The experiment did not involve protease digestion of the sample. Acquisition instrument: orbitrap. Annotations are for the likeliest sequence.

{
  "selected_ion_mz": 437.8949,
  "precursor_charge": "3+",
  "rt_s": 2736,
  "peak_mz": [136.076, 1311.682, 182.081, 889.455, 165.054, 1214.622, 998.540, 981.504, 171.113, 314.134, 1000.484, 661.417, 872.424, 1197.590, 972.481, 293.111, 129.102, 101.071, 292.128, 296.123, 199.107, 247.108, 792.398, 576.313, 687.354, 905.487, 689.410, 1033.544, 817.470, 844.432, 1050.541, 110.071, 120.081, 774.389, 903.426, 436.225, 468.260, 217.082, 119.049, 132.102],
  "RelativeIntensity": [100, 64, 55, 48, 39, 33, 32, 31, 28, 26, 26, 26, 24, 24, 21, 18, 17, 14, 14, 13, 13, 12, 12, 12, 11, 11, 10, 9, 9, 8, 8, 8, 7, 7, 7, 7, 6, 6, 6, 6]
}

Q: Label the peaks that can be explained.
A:
182.081	y1+ +Y
998.540	y7+
1214.622	y9+ +TD
199.107	b2+ +PT
314.134	b3+ +D
889.455	b7+
292.128	y2-H2O+
293.111	y2-NH3+
1197.590	y9-NH3+
296.123	b3-H2O+
872.424	b7-NH3+
436.225	b7-H2O++
171.113	a2+
217.082	int(TD)
101.071	Imm-Q
136.076	Imm-Y

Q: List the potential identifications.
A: PTDYRKQLQY, firm

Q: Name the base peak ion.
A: m/z 136.076, ion Imm-Y, the immonium ion of tyrosine.

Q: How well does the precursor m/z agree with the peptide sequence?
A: Calc. m/z 437.8946, error +0.7 ppm.